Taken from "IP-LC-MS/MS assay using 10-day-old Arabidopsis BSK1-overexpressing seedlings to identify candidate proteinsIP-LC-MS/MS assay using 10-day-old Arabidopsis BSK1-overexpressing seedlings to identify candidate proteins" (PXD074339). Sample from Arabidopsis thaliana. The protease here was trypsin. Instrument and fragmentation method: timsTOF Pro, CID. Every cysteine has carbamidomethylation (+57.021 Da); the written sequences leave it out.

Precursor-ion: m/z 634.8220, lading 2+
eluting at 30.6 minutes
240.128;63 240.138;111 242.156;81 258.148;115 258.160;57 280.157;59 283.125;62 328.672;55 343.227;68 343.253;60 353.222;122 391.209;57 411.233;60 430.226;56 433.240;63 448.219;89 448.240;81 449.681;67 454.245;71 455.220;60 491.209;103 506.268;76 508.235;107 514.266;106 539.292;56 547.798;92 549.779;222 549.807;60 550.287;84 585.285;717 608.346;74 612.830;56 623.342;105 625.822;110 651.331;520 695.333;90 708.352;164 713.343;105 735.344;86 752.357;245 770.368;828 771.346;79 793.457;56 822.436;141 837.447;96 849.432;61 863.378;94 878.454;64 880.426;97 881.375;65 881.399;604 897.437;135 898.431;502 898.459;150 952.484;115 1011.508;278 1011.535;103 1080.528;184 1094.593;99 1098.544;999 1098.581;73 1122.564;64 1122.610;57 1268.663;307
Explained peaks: y10 = 1098.544 | y7 = 770.368 | y5 = 585.285 | y8-NH3 = 881.399 | y8 = 898.431 | y9 = 1011.508 | y10²⁺ = 549.779 | y10-H2O = 1080.528 | b4-H2O = 353.222 | b3 = 258.148 | b3-H2O = 240.138 | precursor-H2O²⁺ = 625.822 | y6 = 713.343 | y4 = 448.219 | y9²⁺ = 506.268 | b9 = 878.454 | b11 = 1122.564 | b6-NH3 = 539.292
Peptide call: AVSLQGQHGPFQ
Est. probability: 0.99
Elemental formula: C56H85N17O17; Calculated mass: 1267.6309 Da; Precursor mass error: -1.2 ppm; Bonds covered: 9 of 11; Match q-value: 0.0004; Cleavage: one end was not made by the enzyme